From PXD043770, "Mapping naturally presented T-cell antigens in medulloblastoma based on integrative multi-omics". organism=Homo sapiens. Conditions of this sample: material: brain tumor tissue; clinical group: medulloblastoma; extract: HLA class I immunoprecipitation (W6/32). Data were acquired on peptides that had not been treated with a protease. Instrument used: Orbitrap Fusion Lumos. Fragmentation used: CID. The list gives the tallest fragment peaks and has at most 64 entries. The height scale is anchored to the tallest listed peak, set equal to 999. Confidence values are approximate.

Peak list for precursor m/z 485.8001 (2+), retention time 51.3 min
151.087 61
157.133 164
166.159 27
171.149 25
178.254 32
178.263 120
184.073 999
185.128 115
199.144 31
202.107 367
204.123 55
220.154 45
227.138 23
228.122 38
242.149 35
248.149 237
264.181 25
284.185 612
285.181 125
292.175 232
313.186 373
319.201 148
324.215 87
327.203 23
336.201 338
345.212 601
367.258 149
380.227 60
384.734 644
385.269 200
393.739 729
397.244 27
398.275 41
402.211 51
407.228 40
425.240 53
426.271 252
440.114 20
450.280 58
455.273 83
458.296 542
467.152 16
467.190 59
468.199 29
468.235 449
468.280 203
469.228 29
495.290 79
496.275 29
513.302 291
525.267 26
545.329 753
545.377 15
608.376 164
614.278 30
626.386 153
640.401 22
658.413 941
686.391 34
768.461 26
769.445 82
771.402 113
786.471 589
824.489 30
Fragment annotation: 345.212 y3 +PKT; 545.329 y5 +TV; 658.413 y6 +I; 242.149 b2 +QI; 313.186 b3 +A; 426.271 b4 +I; 626.386 b6 +TV; 327.203 y3-H2O; 640.401 y6-H2O; 608.376 b6-H2O; 398.275 a4
Interpretation: QIAITVPKT
Match probability: 85%
Competing matches: none of these, probability 15%
Formula: C44H79N11O13
Precursor error: -0.2 ppm
Matched intensity: 28%
Backbone bonds with an ion: 4 of 8
From protein: Eukaryotic translation initiation factor 4 gamma 3 (EIF4G3, O43432)
Location: 500-508
Observed mass: 969.586 Da
Residues whose order the peaks leave open: Q1-I2, T5-V6, P7-T9